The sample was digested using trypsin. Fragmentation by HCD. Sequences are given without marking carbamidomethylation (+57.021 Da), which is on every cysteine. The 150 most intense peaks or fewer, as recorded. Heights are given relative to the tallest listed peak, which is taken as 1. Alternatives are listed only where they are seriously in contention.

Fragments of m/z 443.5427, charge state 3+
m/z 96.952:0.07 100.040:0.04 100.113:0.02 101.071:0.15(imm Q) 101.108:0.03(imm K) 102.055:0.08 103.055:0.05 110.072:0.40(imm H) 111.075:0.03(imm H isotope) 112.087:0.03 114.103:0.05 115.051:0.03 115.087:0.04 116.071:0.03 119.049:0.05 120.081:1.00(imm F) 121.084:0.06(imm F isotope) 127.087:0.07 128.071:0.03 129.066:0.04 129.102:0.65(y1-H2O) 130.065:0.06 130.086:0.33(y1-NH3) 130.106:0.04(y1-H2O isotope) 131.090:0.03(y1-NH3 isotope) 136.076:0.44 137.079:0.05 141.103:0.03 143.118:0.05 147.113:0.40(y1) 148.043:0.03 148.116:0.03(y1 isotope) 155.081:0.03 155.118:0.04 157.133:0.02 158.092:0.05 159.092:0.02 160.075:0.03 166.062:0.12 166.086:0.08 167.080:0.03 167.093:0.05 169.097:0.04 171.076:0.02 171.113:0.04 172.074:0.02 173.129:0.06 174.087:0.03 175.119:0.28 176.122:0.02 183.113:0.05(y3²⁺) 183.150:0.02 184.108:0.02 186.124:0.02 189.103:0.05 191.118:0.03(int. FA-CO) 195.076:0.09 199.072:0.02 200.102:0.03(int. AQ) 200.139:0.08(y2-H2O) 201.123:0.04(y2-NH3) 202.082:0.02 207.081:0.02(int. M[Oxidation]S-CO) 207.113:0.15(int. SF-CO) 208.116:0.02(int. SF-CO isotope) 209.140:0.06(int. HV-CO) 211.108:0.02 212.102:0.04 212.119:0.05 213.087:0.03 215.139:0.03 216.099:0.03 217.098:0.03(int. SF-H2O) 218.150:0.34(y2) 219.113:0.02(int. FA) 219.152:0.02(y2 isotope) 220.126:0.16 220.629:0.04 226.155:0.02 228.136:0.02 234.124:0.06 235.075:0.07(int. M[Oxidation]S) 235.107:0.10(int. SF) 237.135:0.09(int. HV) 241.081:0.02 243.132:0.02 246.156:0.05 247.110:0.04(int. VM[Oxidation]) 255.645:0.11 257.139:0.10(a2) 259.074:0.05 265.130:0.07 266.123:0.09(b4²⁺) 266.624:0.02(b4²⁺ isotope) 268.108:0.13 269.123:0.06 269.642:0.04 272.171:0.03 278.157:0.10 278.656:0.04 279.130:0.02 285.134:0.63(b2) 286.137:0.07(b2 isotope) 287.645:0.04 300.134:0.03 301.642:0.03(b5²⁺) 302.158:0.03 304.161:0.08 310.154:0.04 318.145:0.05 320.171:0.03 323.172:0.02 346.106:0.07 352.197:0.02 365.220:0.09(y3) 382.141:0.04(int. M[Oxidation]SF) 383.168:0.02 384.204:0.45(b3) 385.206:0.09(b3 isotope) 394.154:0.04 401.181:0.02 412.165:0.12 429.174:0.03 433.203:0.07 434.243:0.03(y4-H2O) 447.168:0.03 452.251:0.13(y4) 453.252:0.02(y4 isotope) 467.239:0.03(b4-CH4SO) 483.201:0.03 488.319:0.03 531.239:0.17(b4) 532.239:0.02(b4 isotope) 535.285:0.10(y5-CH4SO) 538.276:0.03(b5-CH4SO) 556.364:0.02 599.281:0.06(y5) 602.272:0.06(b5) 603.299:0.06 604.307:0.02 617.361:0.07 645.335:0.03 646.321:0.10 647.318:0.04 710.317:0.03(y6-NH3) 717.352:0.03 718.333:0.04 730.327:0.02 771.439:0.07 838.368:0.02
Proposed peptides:
* FHVM[Oxidation]AQM[Oxidation]SFAK: 99%
Chemical formula: C59H89N15O16S2; Share of listed intensity explained: 57%; Cleavages seen: 9 of 10; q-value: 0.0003; Observed mass: 1327.606 Da; Stretches of unproven order: F1-H2